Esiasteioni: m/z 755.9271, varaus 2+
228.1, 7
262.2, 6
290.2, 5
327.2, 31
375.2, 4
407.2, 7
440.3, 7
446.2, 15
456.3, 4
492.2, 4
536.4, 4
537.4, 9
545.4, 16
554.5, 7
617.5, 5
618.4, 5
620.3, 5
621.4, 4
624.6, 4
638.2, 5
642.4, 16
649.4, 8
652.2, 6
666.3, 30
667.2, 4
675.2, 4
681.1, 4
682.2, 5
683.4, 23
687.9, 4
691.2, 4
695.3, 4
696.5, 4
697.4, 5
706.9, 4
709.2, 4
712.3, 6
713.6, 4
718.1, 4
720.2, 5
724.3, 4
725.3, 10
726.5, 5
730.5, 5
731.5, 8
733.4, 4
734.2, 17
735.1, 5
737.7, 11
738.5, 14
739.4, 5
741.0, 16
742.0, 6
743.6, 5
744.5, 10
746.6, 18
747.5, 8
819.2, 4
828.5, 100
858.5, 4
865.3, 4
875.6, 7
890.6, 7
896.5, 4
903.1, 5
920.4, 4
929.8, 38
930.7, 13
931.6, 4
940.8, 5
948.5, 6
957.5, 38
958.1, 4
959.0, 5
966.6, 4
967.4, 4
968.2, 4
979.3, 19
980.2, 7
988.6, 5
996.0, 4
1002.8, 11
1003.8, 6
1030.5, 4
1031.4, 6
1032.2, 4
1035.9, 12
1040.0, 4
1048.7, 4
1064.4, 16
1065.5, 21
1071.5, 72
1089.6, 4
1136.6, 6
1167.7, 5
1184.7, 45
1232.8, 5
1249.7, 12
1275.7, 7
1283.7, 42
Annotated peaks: 262.2 = y(2)+; 375.2 = y(3)+; 446.2 = y(4)+; 545.4 = y(5)+; 731.5 = y(7)+; 828.5 = y(8)+; 957.5 = y(9)+; 1071.5 = y(10)+; 1184.7 = y(11)+; 1283.7 = y(12)+; 642.4 = y(12)++; 228.1 = b(2)+; 327.2 = b(3)+; 440.3 = b(4)+; 683.4 = b(6)+; 966.6 = b(9)+; 1065.5 = b(10)+; 1136.6 = b(11)+; 1249.7 = b(12)+; 1167.7 = y(11)-NH3+; 537.4 = b(5)-NH3+; 666.3 = b(6)-NH3+; 948.5 = b(9)-H2O+; 1232.8 = b(12)-NH3+; 667.2 = b(6)-NH3+ isotope
Sequence: [+57.0215]-GIVLNEPSVVALDK
Posterior probability: 45%
Could also be: none of these, probability 55%
Precursor neutral mass: 1509.840 Da

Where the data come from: The specimen is from Bacillus subtilis subsp. subtilis str. 168. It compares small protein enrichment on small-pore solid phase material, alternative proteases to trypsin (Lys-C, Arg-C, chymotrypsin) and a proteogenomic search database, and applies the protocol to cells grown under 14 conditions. Recorded for this sample: strain: 168 trp+; material: cells; extract: Lys-C digest; method: LTQ Orbitrap Elite, CID. Digest: trypsin. Peptides were fragmented with CID. Fragment masses are of low resolution, good to about 0.5 m/z.